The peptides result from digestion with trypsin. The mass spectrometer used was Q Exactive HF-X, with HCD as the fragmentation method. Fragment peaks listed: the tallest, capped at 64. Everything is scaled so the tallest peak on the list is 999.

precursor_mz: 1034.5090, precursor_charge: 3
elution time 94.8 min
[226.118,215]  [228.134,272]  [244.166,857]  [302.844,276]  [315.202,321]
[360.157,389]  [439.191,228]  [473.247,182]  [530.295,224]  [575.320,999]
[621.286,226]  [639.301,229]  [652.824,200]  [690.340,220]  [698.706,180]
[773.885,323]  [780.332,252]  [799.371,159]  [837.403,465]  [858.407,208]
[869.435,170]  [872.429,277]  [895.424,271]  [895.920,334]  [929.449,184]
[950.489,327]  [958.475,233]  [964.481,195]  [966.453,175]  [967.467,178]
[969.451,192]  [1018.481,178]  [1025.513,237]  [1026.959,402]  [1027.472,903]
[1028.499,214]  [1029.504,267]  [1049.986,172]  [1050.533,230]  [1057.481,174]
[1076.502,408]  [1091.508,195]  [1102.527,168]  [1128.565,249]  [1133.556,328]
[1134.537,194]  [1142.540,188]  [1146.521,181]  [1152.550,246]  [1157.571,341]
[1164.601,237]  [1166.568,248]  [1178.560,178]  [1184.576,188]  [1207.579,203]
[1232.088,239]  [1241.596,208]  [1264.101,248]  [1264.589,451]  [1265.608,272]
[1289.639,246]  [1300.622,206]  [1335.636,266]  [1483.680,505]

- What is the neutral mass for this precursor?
  Neutral mass: 3100.505 Da; formula: (m/z − 1.00728) × 3.

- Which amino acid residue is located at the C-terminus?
  K, lysine.

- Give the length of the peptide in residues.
  Number of residues: 27.

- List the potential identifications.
  * SVDHSIPRSPVELEEDFDVIFDPYAPK (secure)

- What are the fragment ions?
  244.17	y2
315.20	y3
439.19	b4
575.32	y5
621.29	b6-H2O
639.30	b6
652.82	b12 2+
690.34	y6
773.89	b14 2+
837.40	y7
895.92	b16 2+
950.49	y8
969.45	b17 2+
1018.48	b18-NH3 2+
1026.96	b18 2+
1028.50	prec-H2O 3+
1076.50	b19 2+
1164.60	y10
1232.09	y21 2+
1264.10	b22 2+

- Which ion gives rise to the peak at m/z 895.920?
  Peak m/z 895.920 -> b16 2+: the first 16 residues (SVDHSIPRSPVELEED), charge 2+.

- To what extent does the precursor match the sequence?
  Calculated m/z 1034.5083 implies an error of +0.7 ppm.